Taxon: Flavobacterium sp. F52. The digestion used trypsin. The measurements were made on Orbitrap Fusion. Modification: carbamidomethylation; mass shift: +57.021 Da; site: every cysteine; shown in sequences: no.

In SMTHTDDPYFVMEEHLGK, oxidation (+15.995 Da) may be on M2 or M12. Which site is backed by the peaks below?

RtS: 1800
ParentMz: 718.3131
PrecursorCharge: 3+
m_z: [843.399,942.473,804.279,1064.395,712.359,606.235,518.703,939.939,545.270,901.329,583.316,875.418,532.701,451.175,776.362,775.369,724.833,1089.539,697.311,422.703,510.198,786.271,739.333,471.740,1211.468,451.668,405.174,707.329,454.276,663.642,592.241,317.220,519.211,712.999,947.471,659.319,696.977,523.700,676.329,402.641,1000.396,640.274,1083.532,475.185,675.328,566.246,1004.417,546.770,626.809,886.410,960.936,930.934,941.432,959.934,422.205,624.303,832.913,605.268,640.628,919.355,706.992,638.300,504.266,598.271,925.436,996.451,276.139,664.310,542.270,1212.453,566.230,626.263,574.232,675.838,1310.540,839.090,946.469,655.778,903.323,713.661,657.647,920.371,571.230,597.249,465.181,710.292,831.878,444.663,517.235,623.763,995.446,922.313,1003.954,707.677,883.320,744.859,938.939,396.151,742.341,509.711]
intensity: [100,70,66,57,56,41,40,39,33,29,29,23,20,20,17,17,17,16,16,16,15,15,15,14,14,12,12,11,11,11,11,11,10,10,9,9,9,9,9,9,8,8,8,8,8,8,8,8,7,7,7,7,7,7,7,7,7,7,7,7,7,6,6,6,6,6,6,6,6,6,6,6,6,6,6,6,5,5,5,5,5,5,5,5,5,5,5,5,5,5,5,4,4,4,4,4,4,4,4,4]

b_7 at 804.279, y_7 at 843.399 and y_8 at 942.473 will fit M2 but will not fit M12. With the modification at M2, the peptide reads SM[Oxidation]THTDDPYFVMEEHLGK.

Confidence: secure, 99%
Interpreted peaks: y_3 at 317.220, int EEH at 396.151, b_7++ at 402.641, y_7++ at 422.205, b_8++ at 451.175, y_4 at 454.276, y_8++ at 471.740, b_9-H2O++ at 523.700, b_9++ at 532.701, y_9++ at 545.270, b_5 at 574.232, y_5 at 583.316, b_10++ at 606.235, y_10++ at 626.809, int PYFVM at 638.300, b_11++ at 655.778, y_11++ at 675.328, parent-CH4SO+++ at 696.977, parent-CH4SO+++ M+1 at 697.311, y_6 at 712.359, b_7-H2O at 786.271, b_7 at 804.279, y_14-H2O++ at 831.878, y_7 at 843.399, b_8-H2O at 883.320, b_8 at 901.329, y_8-NH3 at 925.436, y_8 at 942.473, y_16++ at 959.934, b_9-CH4SO at 1000.396, b_9 at 1064.395, y_9 at 1089.539, b_10 at 1211.468, b_11 at 1310.540